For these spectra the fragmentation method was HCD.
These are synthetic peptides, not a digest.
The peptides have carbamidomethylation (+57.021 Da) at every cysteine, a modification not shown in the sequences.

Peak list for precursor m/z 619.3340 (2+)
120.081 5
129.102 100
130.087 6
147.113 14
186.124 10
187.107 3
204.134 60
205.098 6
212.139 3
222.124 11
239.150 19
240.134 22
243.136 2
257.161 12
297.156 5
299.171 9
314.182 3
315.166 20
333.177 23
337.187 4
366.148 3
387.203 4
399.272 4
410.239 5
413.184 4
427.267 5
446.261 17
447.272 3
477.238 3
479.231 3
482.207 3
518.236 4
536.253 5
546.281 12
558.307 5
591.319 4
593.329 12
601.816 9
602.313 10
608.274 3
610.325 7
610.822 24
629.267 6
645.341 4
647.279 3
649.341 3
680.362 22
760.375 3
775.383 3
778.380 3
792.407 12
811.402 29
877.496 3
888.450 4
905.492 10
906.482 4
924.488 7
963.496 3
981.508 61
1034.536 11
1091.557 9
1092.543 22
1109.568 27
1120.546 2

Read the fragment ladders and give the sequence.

Converting the precursor at m/z 619.3340 (2+) to neutral mass gives 1236.653 Da.

y ladder (C-terminus first), start = water + proton (19.018):
y1 147.113: +128.095 = K
y2 204.134: +57.021 = G
y3 333.177: +129.043 = E
y4 446.261: +113.084 = L/I
y5 593.329: +147.068 = F
y6 680.362: +87.033 = S
y7 811.402: +131.040 = M
y8 924.488: +113.086 = L/I
y9 981.508: +57.020 = G
y10 1109.568: +128.060 = Q
Between the last y ion and the whole peptide (MH+): 128.09 = K

Starting from a proton (1.007), the b series reads from the N-terminus:
b2 257.161: +256.154 = a gap that could be K + Q
b3 314.182: +57.021 = G
b4 427.267: +113.085 = L/I
b5 558.307: +131.040 = M
b6 645.341: +87.034 = S
b7 792.407: +147.066 = F
b8 905.492: +113.085 = L/I
b9 1034.536: +129.044 = E
b10 1091.557: +57.021 = G
MH+ minus water minus the last b ion: 128.09 = K

This spectrum was matched to KQGIMSFLEGK, which has a computed mass of 1236.654 Da. The steps do not tell L from I, so the letters chosen there are not shown by the ladders.

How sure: near certain
Matched peaks:
147.113 y1 +K
204.134 y2 +G
333.177 y3 +E
446.261 y4 +L
593.329 y5 +F
680.362 y6 +S
811.402 y7 +M
924.488 y8 +I
981.508 y9 +G
1109.568 y10 +Q
257.161 b2 +KQ
314.182 b3 +G
427.267 b4 +I
558.307 b5 +M
645.341 b6 +S
792.407 b7 +F
905.492 b8 +L
1034.536 b9 +E
1091.557 b10 +G
546.281 b10++
129.102 y1-H2O
130.087 y1-NH3
186.124 y2-H2O
187.107 y2-NH3
315.166 y3-H2O
906.482 y8-H2O
963.496 y9-H2O
1092.543 y10-NH3
239.150 b2-H2O
240.134 b2-NH3
297.156 b3-NH3
410.239 b4-NH3
775.383 b7-NH3
399.272 a4
877.496 a8
610.325 parent-H2O++
610.822 parent-NH3++
243.136 int. LE
299.171 int. QGI
366.148 int. MSF
477.238 int. SFLE
479.231 int. IMSF
120.081 imm(F)